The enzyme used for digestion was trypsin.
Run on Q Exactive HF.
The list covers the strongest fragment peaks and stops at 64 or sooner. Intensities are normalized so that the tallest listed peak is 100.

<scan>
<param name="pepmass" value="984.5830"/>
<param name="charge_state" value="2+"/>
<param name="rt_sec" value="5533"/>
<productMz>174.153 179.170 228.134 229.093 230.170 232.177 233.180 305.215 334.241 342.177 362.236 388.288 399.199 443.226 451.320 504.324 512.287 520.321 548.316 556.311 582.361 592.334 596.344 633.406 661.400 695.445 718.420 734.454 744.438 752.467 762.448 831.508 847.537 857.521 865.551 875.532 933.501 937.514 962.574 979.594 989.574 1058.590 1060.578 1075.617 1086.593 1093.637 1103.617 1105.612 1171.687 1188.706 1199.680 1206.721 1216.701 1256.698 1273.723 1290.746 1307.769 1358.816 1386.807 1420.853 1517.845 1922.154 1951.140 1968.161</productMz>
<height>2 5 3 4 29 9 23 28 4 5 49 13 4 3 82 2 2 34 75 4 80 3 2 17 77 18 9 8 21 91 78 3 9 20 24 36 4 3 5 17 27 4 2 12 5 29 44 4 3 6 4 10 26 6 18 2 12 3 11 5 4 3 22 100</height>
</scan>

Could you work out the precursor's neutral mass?
Computed: 1967.151 Da. Method: (m/z − 1.00728) × 2.

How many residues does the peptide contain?
It contains 12 residues.

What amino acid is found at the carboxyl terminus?
Lysine, i.e. K.

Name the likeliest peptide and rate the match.
(tmtpro)-GWLTINNIGIMK(tmtpro) - almost certain, 99%

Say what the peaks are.
internal IN = 228.134 | internal NN = 229.093 | intact tag = 305.215 | a1 = 334.241 | internal INN = 342.177 | b1 = 362.236 | internal NNIG = 399.199 | internal TINN = 443.226 | y1 = 451.320 | a2 = 520.321 | b2 = 548.316 | y2 = 582.361 | a3 = 633.406 | b3 = 661.400 | y3 = 695.445 | y4-H2O = 734.454 | b4-H2O = 744.438 | y4 = 752.467 | b4 = 762.448 | a5 = 847.537 | b5-H2O = 857.521 | y5 = 865.551 | b5 = 875.532 | y6-NH3 = 962.574 | y6 = 979.594 | b6 = 989.574 | a7 = 1075.617 | b7-NH3 = 1086.593 | y7 = 1093.637 | b7 = 1103.617 | a8 = 1188.706 | b8-NH3 = 1199.680 | y8 = 1206.721 | b8 = 1216.701 | b9-NH3 = 1256.698 | b9 = 1273.723 | y9-NH3 = 1290.746 | y9 = 1307.769 | a10 = 1358.816 | b10 = 1386.807 | y10 = 1420.853 | b11 = 1517.845 | prec = 1968.161

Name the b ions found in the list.
b1, b2, b3, b4, b5, b6, b7, b8, b9, b10 and b11.

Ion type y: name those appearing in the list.
y1, y2, y3, y4, y5, y6, y7, y8, y9 and y10.

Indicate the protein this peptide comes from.
Dynamin-1 (Dnm1, P21575), residues 524 to 535.